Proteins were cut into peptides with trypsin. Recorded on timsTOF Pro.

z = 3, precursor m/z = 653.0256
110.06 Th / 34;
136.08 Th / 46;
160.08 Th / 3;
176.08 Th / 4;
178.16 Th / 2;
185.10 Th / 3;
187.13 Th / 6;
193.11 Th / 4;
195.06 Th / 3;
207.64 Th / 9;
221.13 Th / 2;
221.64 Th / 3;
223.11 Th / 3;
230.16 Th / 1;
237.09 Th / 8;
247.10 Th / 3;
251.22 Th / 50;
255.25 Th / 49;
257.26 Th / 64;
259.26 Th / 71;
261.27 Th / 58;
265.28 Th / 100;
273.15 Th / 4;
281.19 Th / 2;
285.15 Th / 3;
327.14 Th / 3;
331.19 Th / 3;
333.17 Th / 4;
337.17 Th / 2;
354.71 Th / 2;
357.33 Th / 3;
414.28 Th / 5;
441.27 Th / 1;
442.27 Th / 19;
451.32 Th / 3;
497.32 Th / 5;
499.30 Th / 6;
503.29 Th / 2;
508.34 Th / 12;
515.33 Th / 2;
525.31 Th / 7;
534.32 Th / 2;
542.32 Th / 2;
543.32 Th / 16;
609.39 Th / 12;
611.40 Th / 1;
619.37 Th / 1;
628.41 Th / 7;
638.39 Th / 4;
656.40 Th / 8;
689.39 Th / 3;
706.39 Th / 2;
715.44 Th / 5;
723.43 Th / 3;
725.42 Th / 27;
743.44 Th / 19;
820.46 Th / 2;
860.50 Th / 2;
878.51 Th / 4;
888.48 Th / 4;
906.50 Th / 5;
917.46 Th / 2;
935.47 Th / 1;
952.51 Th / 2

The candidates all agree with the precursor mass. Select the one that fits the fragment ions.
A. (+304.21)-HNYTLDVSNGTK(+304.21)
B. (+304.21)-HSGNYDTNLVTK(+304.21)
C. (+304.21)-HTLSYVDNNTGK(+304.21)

Which one? C, (+304.21)-HTLSYVDNNTGK(+304.21). b and y ions matched: 5 for A, 3 for B and 12 for C.

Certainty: 99%
Fragment ions: 136.08 = Y immonium | 221.64 = b1++ | 414.28 = a1 | 442.27 = b1 | 451.32 = y1 | 503.29 = b6++ | 508.34 = y2 | 515.33 = a2 | 525.31 = b2-H2O | 543.32 = b2 | 609.39 = y3 | 628.41 = a3 | 638.39 = b3-H2O | 656.40 = b3 | 706.39 = y4-NH3 | 715.44 = a4 | 723.43 = y4 | 725.42 = b4-H2O | 743.44 = b4 | 820.46 = y5-NH3 | 878.51 = a5 | 888.48 = b5-H2O | 906.50 = b5 | 935.47 = y6-NH3 | 952.51 = y6